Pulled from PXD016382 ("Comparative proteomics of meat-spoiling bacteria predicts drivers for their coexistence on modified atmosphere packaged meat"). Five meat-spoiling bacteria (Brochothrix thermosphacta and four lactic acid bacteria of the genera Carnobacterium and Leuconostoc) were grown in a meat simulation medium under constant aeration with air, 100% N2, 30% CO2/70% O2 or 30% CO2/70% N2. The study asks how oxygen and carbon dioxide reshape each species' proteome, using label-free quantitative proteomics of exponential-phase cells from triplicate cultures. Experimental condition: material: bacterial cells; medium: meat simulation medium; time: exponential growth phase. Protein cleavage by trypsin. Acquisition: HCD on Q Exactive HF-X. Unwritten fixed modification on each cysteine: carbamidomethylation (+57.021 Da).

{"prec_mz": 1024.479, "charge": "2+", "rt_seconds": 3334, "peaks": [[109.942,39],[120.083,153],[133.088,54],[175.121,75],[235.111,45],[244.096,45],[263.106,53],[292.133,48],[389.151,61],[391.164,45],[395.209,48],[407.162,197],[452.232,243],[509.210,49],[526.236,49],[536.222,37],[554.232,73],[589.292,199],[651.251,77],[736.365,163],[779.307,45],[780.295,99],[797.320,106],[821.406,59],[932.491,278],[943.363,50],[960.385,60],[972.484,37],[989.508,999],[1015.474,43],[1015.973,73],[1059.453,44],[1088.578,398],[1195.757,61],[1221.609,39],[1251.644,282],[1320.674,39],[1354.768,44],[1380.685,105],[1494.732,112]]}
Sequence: SGFDFNEYVGPVFHGGYR, probability 0.99
Molecular formula: C96H126N24O27
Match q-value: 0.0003
Peak annotations: y1 175.12, y3 395.21, y4 452.23, y5 589.29, y6 736.37, y8 932.49, y9 989.51, y10 1088.58, y11 1251.64, y12 1380.69, y13 1494.73, y14++ 821.41, b3 292.13, b4 407.16, b5 554.23, b7 797.32, b8 960.39, b9 1059.45, y9-NH3 972.48, b4-H2O 389.15, b5-H2O 536.22, b6-NH3 651.25, b7-H2O 779.31, b7-NH3 780.30, b8-NH3 943.36, a5 526.24, p-H2O++ 1015.47, p-NH3++ 1015.97, internal FD-CO 235.11, internal NE 244.10, internal FD 263.11, internal FNE 391.16, immonium F 120.08